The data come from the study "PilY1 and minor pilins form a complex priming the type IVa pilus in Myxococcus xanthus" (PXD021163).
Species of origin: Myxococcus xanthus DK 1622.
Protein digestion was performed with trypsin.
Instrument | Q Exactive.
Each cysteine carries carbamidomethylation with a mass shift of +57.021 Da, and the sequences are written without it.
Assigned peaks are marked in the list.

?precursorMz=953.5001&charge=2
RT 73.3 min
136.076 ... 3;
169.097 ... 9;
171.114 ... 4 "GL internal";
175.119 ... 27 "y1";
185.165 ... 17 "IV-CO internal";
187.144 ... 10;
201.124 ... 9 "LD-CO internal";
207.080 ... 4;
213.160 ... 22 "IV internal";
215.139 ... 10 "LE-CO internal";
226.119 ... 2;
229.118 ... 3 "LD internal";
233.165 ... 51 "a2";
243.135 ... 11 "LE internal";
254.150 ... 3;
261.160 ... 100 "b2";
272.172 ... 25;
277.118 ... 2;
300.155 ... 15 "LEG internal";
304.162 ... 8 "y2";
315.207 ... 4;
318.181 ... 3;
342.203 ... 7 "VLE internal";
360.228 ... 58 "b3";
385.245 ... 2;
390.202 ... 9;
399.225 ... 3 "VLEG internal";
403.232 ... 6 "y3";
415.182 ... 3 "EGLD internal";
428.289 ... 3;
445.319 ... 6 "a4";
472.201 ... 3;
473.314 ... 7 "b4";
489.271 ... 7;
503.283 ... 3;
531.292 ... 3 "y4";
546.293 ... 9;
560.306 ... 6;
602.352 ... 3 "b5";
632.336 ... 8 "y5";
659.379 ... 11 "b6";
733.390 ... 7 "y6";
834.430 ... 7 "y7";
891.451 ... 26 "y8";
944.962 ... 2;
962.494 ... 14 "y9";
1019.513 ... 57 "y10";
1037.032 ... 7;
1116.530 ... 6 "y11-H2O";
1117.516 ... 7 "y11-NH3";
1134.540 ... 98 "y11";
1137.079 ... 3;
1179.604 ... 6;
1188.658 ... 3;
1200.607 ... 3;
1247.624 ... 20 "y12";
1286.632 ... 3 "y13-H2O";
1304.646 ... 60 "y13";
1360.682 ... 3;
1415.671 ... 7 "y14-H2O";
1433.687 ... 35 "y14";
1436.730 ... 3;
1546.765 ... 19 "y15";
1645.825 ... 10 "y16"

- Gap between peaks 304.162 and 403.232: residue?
  Observed 99.070, residue mass 99.068, matched to valine (V).

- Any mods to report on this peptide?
  None to report.

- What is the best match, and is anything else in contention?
  FIVLEGLDGAGTTTQVER, very strong

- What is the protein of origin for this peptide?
  Thymidylate kinase (k2ap1, Q6B970), residues 16 to 33; number of other genes with the same peptide: 1.

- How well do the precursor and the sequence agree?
  The calculated m/z is 953.4995, so the error is +0.7 ppm.